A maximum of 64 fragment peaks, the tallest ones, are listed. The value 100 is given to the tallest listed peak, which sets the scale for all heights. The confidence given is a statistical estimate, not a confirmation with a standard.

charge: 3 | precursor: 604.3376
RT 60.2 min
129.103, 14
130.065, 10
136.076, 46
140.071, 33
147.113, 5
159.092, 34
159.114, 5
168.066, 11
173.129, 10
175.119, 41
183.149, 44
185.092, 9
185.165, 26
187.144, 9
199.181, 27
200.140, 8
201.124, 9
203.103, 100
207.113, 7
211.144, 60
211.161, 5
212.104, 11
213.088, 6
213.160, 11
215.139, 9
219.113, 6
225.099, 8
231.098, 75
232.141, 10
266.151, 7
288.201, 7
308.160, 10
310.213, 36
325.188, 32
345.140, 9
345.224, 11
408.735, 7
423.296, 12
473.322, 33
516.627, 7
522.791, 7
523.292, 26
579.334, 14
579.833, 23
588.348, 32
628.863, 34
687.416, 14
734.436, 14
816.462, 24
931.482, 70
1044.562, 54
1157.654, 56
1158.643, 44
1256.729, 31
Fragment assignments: 175.12 = y1, 232.14 = y2, 345.22 = y3, 473.32 = y4, 588.35 = y5, 687.42 = y6, 816.46 = y7, 408.74 = y7++, 931.48 = y8, 1044.56 = y9, 522.79 = y9++, 1157.65 = y10, 579.33 = y10++, 1256.73 = y11, 628.86 = y11++, 231.10 = b2, 345.14 = b3, 213.09 = b2-H2O, 203.10 = a2, 183.15 = internal PL-CO, 185.17 = internal LV-CO, 211.14 = internal PL, 212.10 = internal NP, 213.16 = internal LV, 310.21 = internal PLV, 325.19 = internal NPL, 423.30 = internal PLVL
Peptide call: TENPLVLIDEVDKIGR
Match probability: 99%
PTMs: none
Chemical formula: C79H135N21O27
Calculated monoisotopic mass: 1809.9836 Da
Precursor mass error: +4.0 ppm
Bond coverage: 13 of 15
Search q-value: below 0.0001
Species: Mus musculus
Precursor neutral mass: 1809.991 Da
Stretches of unproven order: T1-E2, P4-L5

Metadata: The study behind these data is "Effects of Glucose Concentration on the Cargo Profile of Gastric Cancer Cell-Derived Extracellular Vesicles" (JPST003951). The specimen is from Mus musculus. Recorded for this sample: strain: GAN-KP gastric cancer cells; material: extracellular vesicles from conditioned medium. Cleaved with trypsin. For these measurements the instrument was Q Exactive.